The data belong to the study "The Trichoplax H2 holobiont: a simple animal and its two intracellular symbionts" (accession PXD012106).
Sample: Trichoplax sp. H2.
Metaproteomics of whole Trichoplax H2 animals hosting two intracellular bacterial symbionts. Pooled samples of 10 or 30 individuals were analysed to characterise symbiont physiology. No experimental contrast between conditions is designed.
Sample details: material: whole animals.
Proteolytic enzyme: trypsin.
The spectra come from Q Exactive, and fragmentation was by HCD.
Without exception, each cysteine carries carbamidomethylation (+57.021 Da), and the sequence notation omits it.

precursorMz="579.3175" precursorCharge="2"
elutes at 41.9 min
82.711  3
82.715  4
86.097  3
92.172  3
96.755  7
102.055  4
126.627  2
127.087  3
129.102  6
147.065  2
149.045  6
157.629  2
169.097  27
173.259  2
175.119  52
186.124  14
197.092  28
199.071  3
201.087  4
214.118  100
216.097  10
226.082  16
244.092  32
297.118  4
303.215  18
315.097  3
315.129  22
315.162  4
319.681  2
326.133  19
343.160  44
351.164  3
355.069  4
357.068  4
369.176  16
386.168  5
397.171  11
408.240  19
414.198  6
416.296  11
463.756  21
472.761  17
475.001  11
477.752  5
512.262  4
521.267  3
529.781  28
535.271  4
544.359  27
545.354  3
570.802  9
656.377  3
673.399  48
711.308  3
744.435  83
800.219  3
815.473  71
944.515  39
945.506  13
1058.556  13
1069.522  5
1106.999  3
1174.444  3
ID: VNEAAEQIKR
Confidence: confident
Not ruled out: none close
Calculated mass: 1156.6200 Da
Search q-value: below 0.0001
Protein: Succinate--CoA ligase [GDP-forming] subunit beta, mitochondrial (TRIADDRAFT_55336, B3RUL6)
Neutral mass: 1156.620 Da
Stretches of unproven order: none
Marked peaks: 175.119 [y1+] | 303.215 [y2+] | 416.296 [y3+] | 544.359 [y4+] | 673.399 [y5+] | 744.435 [y6+] | 815.473 [y7+] | 408.240 [y7++] | 944.515 [y8+] | 472.761 [y8++] | 1058.556 [y9+] | 529.781 [y9++] | 214.118 [b2+] | 343.160 [b3+] | 414.198 [b4+] | 656.377 [y5-NH3+] | 463.756 [y8-H2O++] | 521.267 [y9-NH3++] | 197.092 [b2-NH3+] | 326.133 [b3-NH3+] | 397.171 [b4-NH3+] | 186.124 [a2+] | 315.162 [a3+] | 570.802 [prec-NH3++] | 201.087 [int(EA)] | 216.097 [int(NE-CO)] | 226.082 [int(NE-H2O)] | 244.092 [int(NE)] | 297.118 [int(NEA-H2O)] | 315.129 [int(NEA)] | 386.168 [int(NEAA)] | 86.097 [immonium L/I] | 102.055 [immonium E]